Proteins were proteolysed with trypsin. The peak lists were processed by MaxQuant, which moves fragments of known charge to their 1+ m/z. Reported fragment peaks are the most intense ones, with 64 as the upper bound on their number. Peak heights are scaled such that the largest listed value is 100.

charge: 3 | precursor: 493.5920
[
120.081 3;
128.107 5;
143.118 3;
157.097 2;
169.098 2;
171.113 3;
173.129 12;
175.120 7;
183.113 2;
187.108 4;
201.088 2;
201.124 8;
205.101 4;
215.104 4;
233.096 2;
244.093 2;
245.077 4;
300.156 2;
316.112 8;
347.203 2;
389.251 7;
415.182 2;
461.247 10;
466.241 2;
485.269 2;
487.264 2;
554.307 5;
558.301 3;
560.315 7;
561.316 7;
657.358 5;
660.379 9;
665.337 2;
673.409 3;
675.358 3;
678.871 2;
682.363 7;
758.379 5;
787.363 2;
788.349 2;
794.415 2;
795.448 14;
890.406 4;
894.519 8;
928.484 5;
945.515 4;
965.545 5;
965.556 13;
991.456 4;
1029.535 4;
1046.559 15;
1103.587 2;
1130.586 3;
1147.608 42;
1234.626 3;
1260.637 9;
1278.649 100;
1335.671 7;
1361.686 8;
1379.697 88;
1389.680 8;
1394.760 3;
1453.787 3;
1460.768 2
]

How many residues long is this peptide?
Length: 13 residues.

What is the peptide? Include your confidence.
VTMTTGLDRDTIR
Probability: 0.99

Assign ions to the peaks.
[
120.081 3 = unknown;
128.107 5 = unknown;
143.118 3 = int(GL-CO);
157.097 2 = unknown;
169.098 2 = unknown;
171.113 3 = int(GL);
173.129 12 = a2;
175.120 7 = y1;
183.113 2 = b2-H2O;
187.108 4 = unknown;
201.088 2 = unknown;
201.124 8 = b2;
205.101 4 = int(TM-CO);
215.104 4 = unknown;
233.096 2 = int(TM);
244.093 2 = unknown;
245.077 4 = unknown;
300.156 2 = unknown;
316.112 8 = unknown;
347.203 2 = unknown;
389.251 7 = y3;
415.182 2 = unknown;
461.247 10 = unknown;
466.241 2 = unknown;
485.269 2 = unknown;
487.264 2 = unknown;
554.307 5 = unknown;
558.301 3 = unknown;
560.315 7 = unknown;
561.316 7 = unknown;
657.358 5 = unknown;
660.379 9 = y5;
665.337 2 = unknown;
673.409 3 = unknown;
675.358 3 = unknown;
678.871 2 = unknown;
682.363 7 = unknown;
758.379 5 = y6-NH3;
787.363 2 = unknown;
788.349 2 = unknown;
794.415 2 = unknown;
795.448 14 = unknown;
890.406 4 = unknown;
894.519 8 = unknown;
928.484 5 = y8-NH3;
945.515 4 = y8;
965.545 5 = unknown;
965.556 13 = unknown;
991.456 4 = unknown;
1029.535 4 = y9-NH3;
1046.559 15 = y9;
1103.587 2 = unknown;
1130.586 3 = y10-NH3;
1147.608 42 = y10;
1234.626 3 = unknown;
1260.637 9 = y11-H2O;
1278.649 100 = y11;
1335.671 7 = unknown;
1361.686 8 = y12-H2O;
1379.697 88 = y12;
1389.680 8 = unknown;
1394.760 3 = unknown;
1453.787 3 = unknown;
1460.768 2 = unknown
]

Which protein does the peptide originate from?
Coactosin-like protein (SFRICE_002008, A0A2H1W2C2, Spodoptera frugiperda), residues 116 to 128 (other genes whose proteins hold it: 1).